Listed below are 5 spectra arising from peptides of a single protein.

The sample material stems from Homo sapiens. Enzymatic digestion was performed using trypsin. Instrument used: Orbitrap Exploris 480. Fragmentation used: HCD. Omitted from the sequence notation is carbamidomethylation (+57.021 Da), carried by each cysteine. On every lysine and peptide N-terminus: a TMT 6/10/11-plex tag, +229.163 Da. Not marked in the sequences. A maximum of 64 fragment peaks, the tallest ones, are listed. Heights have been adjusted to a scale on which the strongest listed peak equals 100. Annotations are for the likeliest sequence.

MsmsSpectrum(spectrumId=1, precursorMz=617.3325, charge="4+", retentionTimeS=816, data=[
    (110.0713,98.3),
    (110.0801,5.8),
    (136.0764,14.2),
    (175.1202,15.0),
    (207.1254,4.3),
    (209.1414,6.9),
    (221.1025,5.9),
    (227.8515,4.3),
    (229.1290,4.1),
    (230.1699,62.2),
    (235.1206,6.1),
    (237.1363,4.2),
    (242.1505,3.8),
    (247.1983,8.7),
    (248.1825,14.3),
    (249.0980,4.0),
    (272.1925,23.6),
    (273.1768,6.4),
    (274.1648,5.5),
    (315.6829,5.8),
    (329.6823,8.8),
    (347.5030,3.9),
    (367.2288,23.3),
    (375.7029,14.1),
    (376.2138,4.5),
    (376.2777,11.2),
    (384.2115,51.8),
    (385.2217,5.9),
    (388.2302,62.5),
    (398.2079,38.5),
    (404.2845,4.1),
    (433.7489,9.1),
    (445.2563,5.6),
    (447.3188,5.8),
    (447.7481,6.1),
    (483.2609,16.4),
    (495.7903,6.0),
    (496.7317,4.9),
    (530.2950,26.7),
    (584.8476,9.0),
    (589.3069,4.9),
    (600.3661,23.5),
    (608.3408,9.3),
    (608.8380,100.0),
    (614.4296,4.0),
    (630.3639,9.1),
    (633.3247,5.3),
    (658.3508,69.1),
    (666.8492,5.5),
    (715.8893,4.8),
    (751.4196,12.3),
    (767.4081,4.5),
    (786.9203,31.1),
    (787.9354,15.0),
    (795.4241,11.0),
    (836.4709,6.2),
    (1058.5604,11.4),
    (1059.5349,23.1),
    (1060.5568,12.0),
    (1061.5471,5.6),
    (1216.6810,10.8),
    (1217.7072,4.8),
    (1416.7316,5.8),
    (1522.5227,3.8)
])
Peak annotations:
ion	m/z
y1	175.12
y5	633.32
y6++	495.79
y8	1216.68
y8++	608.84
y10++	715.89
y11++	751.42
y12++	786.92
y13++	836.47
b1	367.23
b2	530.30
b3	658.35
b3++	329.68
b4	795.42
b4++	398.21
b5++	447.75
b6++	483.26
a3	630.36
HV-CO internal	209.14
HV internal	237.14
VAA internal	242.15
immonium H	110.07
immonium Y	136.08
whole tag	230.17
Putative IDs:
1. HYQHVAAVDPEKAQQMR, 99%

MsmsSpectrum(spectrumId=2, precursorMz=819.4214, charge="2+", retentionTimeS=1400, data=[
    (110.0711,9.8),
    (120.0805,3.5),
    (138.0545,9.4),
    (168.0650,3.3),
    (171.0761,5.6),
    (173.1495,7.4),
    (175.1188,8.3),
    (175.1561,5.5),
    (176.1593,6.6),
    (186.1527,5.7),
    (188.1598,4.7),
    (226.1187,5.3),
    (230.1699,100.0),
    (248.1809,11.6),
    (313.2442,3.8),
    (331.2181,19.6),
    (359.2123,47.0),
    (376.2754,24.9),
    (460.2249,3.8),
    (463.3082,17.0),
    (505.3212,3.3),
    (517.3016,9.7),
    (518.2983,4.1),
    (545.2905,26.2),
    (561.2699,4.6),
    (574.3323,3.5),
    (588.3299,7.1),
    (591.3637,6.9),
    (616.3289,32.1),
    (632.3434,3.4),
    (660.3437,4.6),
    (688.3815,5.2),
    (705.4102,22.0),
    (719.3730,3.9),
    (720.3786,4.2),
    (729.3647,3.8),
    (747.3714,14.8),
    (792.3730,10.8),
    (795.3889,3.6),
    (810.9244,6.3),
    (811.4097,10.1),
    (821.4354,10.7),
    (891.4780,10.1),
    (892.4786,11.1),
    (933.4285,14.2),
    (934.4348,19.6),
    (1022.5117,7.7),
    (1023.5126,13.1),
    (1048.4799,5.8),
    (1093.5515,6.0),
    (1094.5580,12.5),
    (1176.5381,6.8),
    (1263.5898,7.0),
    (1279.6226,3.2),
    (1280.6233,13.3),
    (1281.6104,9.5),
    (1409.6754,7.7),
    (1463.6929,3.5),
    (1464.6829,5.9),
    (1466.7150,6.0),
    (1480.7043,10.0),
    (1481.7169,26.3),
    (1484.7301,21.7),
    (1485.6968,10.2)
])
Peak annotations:
ion	m/z
y1	376.28
y2	463.31
y3	591.36
y4	705.41
y6	891.48
y7	1022.51
y8	1093.55
y9	1279.62
b1	359.21
b2	545.29
b3	616.33
b4	747.37
b6	933.43
y3-NH3	574.33
y4-NH3	688.38
b4-H2O	729.36
a1	331.22
a2	517.30
a3	588.33
a4	719.37
whole tag	230.17
y6 13C	892.48
Putative IDs:
1. EWAMADNQSK, 99%

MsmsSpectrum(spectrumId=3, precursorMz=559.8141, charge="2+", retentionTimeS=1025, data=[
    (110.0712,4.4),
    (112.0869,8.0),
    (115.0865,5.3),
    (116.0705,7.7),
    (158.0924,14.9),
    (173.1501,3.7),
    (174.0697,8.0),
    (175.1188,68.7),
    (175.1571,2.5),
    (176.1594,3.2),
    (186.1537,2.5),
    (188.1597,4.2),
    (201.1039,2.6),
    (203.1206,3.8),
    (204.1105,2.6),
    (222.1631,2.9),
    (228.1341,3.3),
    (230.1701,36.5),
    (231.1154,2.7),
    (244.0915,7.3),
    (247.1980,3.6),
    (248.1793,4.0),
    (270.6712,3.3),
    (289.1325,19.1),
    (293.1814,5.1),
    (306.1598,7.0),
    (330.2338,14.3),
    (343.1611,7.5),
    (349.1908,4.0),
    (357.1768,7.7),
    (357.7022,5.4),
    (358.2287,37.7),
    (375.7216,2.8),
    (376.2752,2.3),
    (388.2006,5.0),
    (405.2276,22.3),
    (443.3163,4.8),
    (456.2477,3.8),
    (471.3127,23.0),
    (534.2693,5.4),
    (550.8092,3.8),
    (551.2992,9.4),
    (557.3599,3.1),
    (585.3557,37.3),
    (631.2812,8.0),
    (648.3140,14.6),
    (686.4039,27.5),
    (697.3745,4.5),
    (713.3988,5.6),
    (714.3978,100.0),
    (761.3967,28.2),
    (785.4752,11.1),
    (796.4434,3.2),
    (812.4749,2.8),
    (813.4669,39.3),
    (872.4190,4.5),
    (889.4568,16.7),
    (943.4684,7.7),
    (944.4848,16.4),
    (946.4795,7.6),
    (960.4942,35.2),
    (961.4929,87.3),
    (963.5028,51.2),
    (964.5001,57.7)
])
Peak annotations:
ion	m/z
y1	175.12
y2	306.16
y3	405.23
y4	534.27
y5	648.31
y6	761.40
b1	358.23
b2	471.31
b3	585.36
b4	714.40
b5	813.47
y1-NH3	158.09
y2-NH3	289.13
y3-NH3	388.20
y5-NH3	631.28
b4-NH3	697.37
b5-NH3	796.44
a1	330.23
a2	443.32
a3	557.36
a4	686.40
a5	785.48
precursor-H2O++	550.81
precursor-NH3++	551.30
VM-CO internal	203.12
IN internal	228.13
VM internal	231.12
NE internal	244.09
NEV internal	343.16
INE internal	357.18
INEV internal	456.25
immonium R-NH3	112.09
whole tag	230.17
Putative IDs:
1. QINEVMR, 99%

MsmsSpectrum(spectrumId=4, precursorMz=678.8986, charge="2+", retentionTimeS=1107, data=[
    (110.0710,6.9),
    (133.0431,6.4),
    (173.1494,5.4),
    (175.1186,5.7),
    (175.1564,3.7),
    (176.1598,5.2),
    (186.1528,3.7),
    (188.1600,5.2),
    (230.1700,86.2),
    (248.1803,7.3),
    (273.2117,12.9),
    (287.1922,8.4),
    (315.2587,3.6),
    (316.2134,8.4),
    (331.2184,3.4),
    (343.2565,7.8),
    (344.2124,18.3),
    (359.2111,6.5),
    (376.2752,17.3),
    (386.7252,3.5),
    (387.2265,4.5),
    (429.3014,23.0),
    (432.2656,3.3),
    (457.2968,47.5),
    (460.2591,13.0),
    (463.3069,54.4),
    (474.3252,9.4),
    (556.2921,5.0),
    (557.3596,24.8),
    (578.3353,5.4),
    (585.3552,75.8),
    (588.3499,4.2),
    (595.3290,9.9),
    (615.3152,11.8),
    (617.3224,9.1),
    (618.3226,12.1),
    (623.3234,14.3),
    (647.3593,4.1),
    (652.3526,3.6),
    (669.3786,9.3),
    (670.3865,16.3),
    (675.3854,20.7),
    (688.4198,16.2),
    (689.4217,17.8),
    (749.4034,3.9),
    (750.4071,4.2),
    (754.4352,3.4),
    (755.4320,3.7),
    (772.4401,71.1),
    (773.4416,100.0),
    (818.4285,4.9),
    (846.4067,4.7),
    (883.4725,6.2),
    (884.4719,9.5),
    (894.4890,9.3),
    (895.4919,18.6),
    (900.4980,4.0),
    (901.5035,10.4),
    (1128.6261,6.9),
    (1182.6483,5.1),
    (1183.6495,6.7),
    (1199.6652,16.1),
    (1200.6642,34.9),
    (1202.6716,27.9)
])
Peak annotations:
ion	m/z
y1	376.28
y2	463.31
y3	578.34
y4	675.39
y5	772.44
y5++	386.73
y6	900.50
b1	287.19
b2	344.21
b3	457.30
b4	585.36
b7	894.49
y5-H2O	754.44
y6-NH3	883.47
a3	429.30
a4	557.36
precursor-NH3++	670.39
whole tag	230.17
Putative IDs:
1. GGLQPPDSK, 99%

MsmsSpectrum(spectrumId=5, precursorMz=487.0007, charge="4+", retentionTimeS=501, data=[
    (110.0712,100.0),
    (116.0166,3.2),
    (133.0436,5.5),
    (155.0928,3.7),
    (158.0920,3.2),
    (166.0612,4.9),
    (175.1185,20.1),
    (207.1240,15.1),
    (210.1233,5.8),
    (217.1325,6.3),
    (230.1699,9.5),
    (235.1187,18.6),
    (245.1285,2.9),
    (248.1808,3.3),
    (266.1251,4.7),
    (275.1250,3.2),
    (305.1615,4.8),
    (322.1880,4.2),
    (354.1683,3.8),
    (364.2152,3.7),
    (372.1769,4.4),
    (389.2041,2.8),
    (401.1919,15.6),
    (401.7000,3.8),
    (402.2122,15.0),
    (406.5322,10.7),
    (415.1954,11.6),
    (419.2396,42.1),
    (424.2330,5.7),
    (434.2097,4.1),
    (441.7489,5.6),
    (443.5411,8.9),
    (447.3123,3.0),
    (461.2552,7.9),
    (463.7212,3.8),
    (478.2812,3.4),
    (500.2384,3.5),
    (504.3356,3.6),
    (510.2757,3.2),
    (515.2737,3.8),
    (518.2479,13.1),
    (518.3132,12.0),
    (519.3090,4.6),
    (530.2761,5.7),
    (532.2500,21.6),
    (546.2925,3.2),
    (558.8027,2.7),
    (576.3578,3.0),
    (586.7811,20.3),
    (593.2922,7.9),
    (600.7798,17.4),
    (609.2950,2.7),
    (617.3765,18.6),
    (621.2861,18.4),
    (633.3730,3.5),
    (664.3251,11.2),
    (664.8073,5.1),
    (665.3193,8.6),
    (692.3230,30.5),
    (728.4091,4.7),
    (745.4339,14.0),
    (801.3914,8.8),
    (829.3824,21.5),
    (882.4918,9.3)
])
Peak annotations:
ion	m/z
y1	175.12
y2	322.19
y3	419.24
y3++	210.12
y4	518.31
y5	617.38
y6	745.43
y7	882.49
y7++	441.75
y8++	510.28
y9++	558.80
b3	461.26
b4	621.29
b5	692.32
b6	829.38
b6++	415.20
b7++	463.72
b8++	532.25
b9++	600.78
b10++	664.81
b10+++	443.54
y1-NH3	158.09
y2-NH3	305.16
y3-NH3	402.21
y6-NH3	728.41
a4	593.29
a5	664.33
a6	801.39
HP-CO internal	207.12
PF-CO internal	217.13
HP internal	235.12
PF internal	245.13
HQ internal	266.13
HH internal	275.13
HPH internal	372.18
PHHQ internal	500.24
immonium H	110.07
immonium C(cam)	133.04
whole tag	230.17
Putative IDs:
1. SGSCAHPHHQVVPFR, 99%

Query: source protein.
Amyloid beta precursor like protein 1 (APLP1, P51693).

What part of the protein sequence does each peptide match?
SGSCAHPHHQVVPFR (125-139), QINEVMR (324-330), EWAMADNQSK (331-340), HYQHVAAVDPEKAQQMR (430-446), GGLQPPDSK (508-516).

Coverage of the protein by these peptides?
Coverage = 58/650 residues = 9%.